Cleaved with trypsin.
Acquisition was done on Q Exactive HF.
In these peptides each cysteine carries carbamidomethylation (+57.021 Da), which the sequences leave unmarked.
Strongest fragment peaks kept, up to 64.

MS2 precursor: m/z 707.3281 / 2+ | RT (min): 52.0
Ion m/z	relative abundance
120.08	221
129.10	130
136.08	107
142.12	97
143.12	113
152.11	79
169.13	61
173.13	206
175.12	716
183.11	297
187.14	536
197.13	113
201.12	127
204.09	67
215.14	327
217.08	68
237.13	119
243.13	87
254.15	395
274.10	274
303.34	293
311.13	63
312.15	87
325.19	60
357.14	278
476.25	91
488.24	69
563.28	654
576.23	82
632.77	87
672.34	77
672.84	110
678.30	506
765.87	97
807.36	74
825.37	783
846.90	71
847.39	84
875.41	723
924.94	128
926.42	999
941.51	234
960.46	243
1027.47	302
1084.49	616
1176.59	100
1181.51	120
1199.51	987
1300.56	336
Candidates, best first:
1. LTN(deam)GTTFDSSVDR, 99%
PTMs: deamidation on N3; Formula: C58H92N16O25; Calculated mass: 1412.6420 Da; Intensity explained: 63%; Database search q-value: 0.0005; Order not shown by the fragments: S10-D12
Assignments: 175.12 y1 +R; 476.25 y4 +SVD; 563.28 y5 +S; 678.30 y6 +D; 825.37 y7 +F; 926.42 y8 +T; 1027.47 y9 +T; 1084.49 y10 +G; 1199.51 y11 +N(deam); 1300.56 y12 +T; 215.14 b2 +LT; 488.24 b5 +N(deam)GT; 807.36 y7-H2O; 1181.51 y11-H2O; 197.13 b2-H2O; 312.15 b3-H2O; 187.14 a2; 217.08 internal-TN(deam); 274.10 internal-TN(deam)G; 120.08 immonium F